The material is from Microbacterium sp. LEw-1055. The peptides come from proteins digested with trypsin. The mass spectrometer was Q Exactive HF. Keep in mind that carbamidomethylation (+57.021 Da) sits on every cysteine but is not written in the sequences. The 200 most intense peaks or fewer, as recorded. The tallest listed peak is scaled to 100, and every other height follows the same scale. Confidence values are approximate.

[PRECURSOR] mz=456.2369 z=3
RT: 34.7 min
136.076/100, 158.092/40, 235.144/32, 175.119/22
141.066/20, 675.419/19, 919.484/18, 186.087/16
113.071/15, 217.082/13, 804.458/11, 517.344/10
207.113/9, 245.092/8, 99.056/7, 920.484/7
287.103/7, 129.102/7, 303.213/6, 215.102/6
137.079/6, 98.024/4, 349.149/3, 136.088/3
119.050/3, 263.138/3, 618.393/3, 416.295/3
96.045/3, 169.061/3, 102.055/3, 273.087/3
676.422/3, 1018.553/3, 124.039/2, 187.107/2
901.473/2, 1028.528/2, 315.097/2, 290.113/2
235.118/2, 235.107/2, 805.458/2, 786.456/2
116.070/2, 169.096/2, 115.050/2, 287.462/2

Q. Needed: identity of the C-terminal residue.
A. That is arginine (R).

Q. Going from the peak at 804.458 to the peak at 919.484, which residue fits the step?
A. Gap: 115.026 | Match: aspartate (D) | Residue mass: 115.027

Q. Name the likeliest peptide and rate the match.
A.
1) NAYVDEGTTLKR	99%

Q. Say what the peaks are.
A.
175.119 y1
303.213 y2
416.295 y3
517.344 y4
618.393 y5
675.419 y6
804.458 y7
919.484 y8
1018.553 y9
186.087 b2
349.149 b3
786.456 y7-18
901.473 y8-18
169.061 b2-17
158.092 a2
187.107 int. VD-28
207.113 int. AY-28
215.102 int. VD
235.107 int. AY
235.144 int. YV-28
263.138 int. YV
102.055 imm E
136.076 imm Y
137.079 imm Y 13C
676.422 y6 13C
805.458 y7 13C
920.484 y8 13C

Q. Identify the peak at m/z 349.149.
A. At m/z 349.149: b3, corresponding to the first 3 residues (NAY), charge 1+.

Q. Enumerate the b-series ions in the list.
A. b2 and b3.

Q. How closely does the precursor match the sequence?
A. The computed m/z is 456.2369; the error is therefore 0.0 ppm.

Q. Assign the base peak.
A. The signal at m/z 136.076 is annotated imm Y: the immonium ion of tyrosine.